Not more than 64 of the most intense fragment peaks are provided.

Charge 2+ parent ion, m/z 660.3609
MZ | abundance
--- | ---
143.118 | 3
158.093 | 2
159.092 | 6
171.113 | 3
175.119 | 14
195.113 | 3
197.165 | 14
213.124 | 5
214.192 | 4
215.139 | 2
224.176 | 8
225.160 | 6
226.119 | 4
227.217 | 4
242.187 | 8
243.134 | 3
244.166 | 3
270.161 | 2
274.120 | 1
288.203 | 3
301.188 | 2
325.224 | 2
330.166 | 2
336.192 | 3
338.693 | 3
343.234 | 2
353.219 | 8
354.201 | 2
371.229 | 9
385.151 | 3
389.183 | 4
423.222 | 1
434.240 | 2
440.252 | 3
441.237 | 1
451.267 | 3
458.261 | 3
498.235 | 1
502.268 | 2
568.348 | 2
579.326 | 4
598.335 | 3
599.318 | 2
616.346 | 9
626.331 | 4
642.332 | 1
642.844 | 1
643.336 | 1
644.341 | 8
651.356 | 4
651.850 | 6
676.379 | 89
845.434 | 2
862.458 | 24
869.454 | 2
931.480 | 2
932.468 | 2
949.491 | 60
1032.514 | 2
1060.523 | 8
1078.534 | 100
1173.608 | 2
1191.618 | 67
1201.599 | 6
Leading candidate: KLESWPQYLR 99%
Chemical formula: C62H94N16O16 | Monoisotopic mass: 1318.7034 Da | Mass error: +2.9 ppm | Explained intensity: 89% | Bonds covered: 9 of 9 | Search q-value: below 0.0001 | From protein: Elongation factor 1-alpha (eef1a1l3, Q7ZWA1) | Taxon: Danio rerio | Order taken from the database: none
Annotation:
y8 1078.534
y5 676.379
y9 1191.618
y7 949.491
y6 862.458
y1 175.119
b3 371.229
a5 616.346
b2 242.187
b5 644.341
b3-18 353.219
y8-18 1060.523
b2-18 224.176
imm W 159.092
b2-17 225.160
parent-17^2+ 651.850
a2 214.192
b5-18 626.331
y4 579.326
parent-18^2+ 651.356
internal PQ 226.119
internal PQY 389.183
y3 451.267
y2 288.203
internal LE 243.134
b4-18 440.252
y5^2+ 338.693
b4 458.261
b3-17 354.201
y7-18 931.480
internal PQYL 502.268
y9-18 1173.608
y3-17 434.240
internal LE-28 215.139
y6-17 845.434
b7 869.454
y7-17 932.468
internal LES 330.166
a3 343.234
b8 1032.514
y1-17 158.093
y6-17^2+ 423.222
b4-17 441.237
internal SW 274.120

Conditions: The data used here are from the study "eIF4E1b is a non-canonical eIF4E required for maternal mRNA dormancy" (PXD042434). Organism(s): Danio rerio. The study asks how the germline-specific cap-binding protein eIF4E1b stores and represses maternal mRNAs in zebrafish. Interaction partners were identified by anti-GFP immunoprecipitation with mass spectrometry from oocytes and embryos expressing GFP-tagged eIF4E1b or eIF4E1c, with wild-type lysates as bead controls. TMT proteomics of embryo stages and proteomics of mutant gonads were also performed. Anti-GFP agarose immunoprecipitation from oocyte or embryo lysates, on-bead tryptic digestion; nanoLC (PepMap C18, 120 min gradient) on Orbitrap Exploris 480 or Orbitrap Eclipse with FAIMS, data-dependent acquisition. Digestion: trypsin. Method used for fragmentation: HCD.